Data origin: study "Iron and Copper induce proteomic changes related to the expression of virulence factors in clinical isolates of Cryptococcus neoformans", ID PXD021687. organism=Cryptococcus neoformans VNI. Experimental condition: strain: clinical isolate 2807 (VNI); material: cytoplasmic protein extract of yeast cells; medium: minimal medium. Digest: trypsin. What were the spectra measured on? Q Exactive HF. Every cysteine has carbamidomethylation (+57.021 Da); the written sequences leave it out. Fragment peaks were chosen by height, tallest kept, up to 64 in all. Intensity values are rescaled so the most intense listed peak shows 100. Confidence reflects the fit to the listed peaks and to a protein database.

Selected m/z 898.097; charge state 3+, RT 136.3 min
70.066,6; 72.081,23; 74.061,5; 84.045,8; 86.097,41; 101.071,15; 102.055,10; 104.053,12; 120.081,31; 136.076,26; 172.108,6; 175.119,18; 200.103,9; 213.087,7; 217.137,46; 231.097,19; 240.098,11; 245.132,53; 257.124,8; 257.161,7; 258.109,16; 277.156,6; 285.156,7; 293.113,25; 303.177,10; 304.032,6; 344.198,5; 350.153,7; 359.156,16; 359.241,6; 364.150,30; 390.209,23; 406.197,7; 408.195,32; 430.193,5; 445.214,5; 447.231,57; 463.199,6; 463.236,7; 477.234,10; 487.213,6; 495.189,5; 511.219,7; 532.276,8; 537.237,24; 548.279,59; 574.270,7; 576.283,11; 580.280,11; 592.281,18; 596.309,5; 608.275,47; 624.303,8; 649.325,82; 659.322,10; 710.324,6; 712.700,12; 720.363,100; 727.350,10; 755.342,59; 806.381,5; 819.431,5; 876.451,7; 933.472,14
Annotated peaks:
imm(P)	70.066
imm(V)	72.081
imm(T)	74.061
imm(E-H2O)	84.045
imm(L/I)	86.097
imm(Q)	101.071
imm(E)	102.055
imm(M)	104.053
imm(F)	120.081
imm(Y)	136.076
int. QA-CO	172.108
y1	175.119
int. QA	200.103
int. TE-H2O	213.087
a2	217.137
int. TE	231.097
int. EQ-H2O	240.098
b2	245.132
int. QAG	257.124
int. EQ	258.109
int. LY	277.156
int. AGGV	285.156
int. YE	293.113
y2	303.177
int. TEQ	359.156
int. YEA	364.150
y3	390.209
int. LYE	406.197
b3	408.195
int. TEQA	430.193
y4	447.231
int. FPMS	463.199
int. LYEA	477.234
int. YEAF	511.219
b4	537.237
y5	548.279
int. PMSFL	576.283
a5	580.280
b5	608.275
y6	649.325
y7	720.363
a6	727.350
b6	755.342
y8	819.431
y9	876.451
y10	933.472
Ranked matches:
- MLYEAFPMSFLTEQAGGVATTGSQR (99%)
Theoretical neutral mass: 2691.2673 Da; Share of listed intensity explained: 89%; Bond coverage: 15 of 24; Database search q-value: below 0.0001; Residues the ladder does not order: M1-L2, P7-A15